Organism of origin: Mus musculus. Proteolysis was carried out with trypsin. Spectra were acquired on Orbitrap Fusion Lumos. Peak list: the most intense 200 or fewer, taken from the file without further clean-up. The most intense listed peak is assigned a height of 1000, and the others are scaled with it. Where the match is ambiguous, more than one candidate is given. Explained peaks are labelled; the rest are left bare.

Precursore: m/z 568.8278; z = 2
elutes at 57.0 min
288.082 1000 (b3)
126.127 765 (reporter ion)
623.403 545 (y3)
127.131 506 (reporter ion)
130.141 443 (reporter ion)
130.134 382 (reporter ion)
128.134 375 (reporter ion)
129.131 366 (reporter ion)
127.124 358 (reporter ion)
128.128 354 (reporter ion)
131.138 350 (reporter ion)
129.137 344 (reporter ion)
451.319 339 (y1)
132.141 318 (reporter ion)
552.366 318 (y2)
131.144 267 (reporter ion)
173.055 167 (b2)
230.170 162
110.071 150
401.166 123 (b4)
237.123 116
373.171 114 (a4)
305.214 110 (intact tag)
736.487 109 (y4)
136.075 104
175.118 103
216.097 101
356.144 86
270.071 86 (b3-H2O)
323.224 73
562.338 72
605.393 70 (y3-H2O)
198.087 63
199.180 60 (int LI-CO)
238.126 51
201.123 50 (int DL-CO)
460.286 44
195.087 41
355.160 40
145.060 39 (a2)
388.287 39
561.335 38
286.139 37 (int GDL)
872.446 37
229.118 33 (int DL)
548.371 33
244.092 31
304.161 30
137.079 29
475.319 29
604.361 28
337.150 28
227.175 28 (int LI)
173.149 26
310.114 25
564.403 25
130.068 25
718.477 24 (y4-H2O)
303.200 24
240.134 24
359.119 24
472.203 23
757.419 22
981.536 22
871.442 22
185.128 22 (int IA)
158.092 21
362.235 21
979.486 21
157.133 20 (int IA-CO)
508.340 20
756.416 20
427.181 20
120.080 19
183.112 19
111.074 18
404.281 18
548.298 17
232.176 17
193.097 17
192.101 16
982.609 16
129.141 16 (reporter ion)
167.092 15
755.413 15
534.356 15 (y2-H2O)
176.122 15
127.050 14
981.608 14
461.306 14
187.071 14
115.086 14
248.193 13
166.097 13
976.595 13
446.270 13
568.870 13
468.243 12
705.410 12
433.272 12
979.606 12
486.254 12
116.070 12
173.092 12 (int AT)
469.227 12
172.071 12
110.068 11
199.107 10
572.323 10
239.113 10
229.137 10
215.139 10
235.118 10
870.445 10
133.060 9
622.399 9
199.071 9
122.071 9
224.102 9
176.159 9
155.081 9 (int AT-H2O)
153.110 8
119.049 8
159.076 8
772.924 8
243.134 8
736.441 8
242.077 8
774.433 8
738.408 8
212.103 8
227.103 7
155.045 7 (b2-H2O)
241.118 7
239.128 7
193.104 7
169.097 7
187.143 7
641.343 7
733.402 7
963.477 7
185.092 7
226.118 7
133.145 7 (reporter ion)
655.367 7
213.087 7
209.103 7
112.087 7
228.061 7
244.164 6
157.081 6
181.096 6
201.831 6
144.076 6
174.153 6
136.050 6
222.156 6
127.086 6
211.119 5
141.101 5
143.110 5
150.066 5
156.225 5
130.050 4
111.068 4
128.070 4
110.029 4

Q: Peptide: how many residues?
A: 8 residues.

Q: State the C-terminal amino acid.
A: It is lysine (K).

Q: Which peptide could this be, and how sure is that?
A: DGDLIATK[TMTpro]
Probability: 99%
Other contenders: none in contention